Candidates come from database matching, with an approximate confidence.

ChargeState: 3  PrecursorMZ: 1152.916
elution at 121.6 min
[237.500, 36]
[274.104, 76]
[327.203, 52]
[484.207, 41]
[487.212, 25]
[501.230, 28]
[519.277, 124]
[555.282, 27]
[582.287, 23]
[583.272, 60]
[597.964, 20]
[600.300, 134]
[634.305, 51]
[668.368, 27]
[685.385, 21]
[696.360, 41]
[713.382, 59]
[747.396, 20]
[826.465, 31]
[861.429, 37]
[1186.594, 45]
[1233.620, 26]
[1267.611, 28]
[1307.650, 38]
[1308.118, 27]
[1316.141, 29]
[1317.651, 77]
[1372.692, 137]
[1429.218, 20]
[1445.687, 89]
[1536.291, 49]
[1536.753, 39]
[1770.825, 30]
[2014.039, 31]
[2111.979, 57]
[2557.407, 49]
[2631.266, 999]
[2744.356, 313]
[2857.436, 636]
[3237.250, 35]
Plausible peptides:
* SGEINVIIPSAVFDGREVQPDQMININ(deam)GSLDK [45%]
* SGELNVIIPSAVFDGREVQPDQMININ(deam)GSLDK [45%]
The sequence fits with Ile and with Leu.
Annotation (first sequence):
519.277	y5
634.305	y6
747.396	y7
861.429	y8
1233.620	y11
1445.687	y13
1267.611	y23++
2631.266	y24
1316.141	y24++
2744.356	y25
1372.692	y25++
2857.436	y26
1429.218	y26++
274.104	b3
501.230	b5
600.300	b6
713.382	b7
826.465	b8
2111.979	y19-H2O
484.207	b5-NH3
582.287	b6-H2O
583.272	b6-NH3
696.360	b7-NH3
685.385	a7
327.203	internal-INV

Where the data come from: The material is from Salmonella enterica subsp. enterica serovar Typhimurium str. 14028S. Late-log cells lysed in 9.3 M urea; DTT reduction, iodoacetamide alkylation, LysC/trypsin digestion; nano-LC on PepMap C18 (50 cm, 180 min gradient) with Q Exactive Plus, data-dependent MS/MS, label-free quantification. Conditions of this sample: strain: 14028s (NCTC 12023); genotype: wild type; material: whole cell lysate; treatment: growth temperature 20 °C; medium: LB medium. Protease: trypsin.